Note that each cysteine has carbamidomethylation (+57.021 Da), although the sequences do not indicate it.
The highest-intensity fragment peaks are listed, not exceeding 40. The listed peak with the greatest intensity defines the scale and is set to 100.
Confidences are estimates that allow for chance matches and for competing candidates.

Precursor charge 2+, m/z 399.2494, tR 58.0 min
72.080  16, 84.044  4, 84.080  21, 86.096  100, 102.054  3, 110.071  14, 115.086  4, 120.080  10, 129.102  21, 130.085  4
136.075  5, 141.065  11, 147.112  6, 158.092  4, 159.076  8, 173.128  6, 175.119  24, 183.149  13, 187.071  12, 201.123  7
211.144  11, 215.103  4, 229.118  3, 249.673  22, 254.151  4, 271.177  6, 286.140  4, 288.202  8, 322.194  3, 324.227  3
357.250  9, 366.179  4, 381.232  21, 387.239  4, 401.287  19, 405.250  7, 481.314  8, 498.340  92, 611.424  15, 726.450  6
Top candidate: ADLPLLR [99%]
Modified residues: none | Calculated monoisotopic mass: 796.4807 Da | Cleavages seen: 6 of 6 | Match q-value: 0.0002 | Precursor neutral mass: 796.484 Da
Assignments: 175.119 (y1) | 288.202 (y2) | 401.287 (y3) | 498.340 (y4) | 249.673 (y4^2) | 611.424 (y5) | 726.450 (y6) | 187.071 (b2) | 158.092 (y1-NH3) | 271.177 (y2-NH3) | 481.314 (y4-NH3) | 159.076 (a2) | 183.149 (internal LP-CO) | 201.123 (internal DL-CO) | 211.144 (internal LP) | 229.118 (internal DL) | 324.227 (internal LPL) | 86.096 (immonium L/I)

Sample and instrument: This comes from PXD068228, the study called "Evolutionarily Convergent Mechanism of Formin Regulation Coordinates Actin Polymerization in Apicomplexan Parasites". Species of origin: Toxoplasma gondii ME49. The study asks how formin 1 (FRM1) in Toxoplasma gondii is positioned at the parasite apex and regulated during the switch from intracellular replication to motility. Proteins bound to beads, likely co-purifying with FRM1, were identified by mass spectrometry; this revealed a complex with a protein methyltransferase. Recorded for this sample: strain: ME49; extract: in-gel tryptic digest. Cleaved with trypsin. The peptides were measured on Orbitrap Eclipse.